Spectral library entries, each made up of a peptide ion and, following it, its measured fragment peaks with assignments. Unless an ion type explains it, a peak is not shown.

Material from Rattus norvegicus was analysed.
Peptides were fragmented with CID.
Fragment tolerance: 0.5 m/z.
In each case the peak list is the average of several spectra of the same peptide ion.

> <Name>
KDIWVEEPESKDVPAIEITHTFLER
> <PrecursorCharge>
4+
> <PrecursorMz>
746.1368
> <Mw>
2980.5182
| Mass | Rel. Int. | assignment |
| :-: | :-: | :-: |
| 564.20 | 121 | y4 |
| 619.40 | 227 | y16+++ |
| 665.30 | 156 | y5 |
| 666.30 | 72 | y5 M+1 |
| 695.00 | 999 | y18+++ |
| 714.00 | 228 | y12++ |
| 771.20 | 77 | b6 |
| 802.20 | 200 | y6 |
| 803.30 | 75 | y6 M+1 |
| 813.90 | 145 | y21+++ |
| 820.90 | 129 | y14++ |
| 875.90 | 247 | y15-H2O++ or y22+++ |
| 900.30 | 246 | b7 |
| 901.20 | 108 | b7 M+1 |
| 903.40 | 137 | y7 |
| 904.40 | 91 | y7 M+1 |
| 913.60 | 333 | y23+++ |
| 928.90 | 66 | y16++ |
| 952.10 | 967 | y24+++ |
| 1145.60 | 66 | y9 |
//
Confidence in the match: 0.99

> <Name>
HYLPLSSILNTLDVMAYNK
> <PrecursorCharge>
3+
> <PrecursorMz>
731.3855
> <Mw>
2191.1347
| Mass | Rel. Int. | assignment |
| :-: | :-: | :-: |
| 424.30 | 411 | y3 |
| 495.30 | 695 | y4 |
| 512.90 | 306 | b9++ |
| 611.60 | 242 | b11-H2O++ |
| 620.60 | 694 | b11++ |
| 626.30 | 459 | y5 |
| 676.80 | 356 | b12++ |
| 775.00 | 215 | b14-H2O++ |
| 780.40 | 207 | b7-H2O |
| 784.10 | 883 | b14++ |
| 840.40 | 939 | y7 |
| 849.60 | 880 | b15++ |
| 885.20 | 999 | b16++ |
| 911.40 | 319 | b8 |
| 953.40 | 271 | y8 |
| 1023.70 | 362 | b18++ |
//
Confidence in the match: 0.99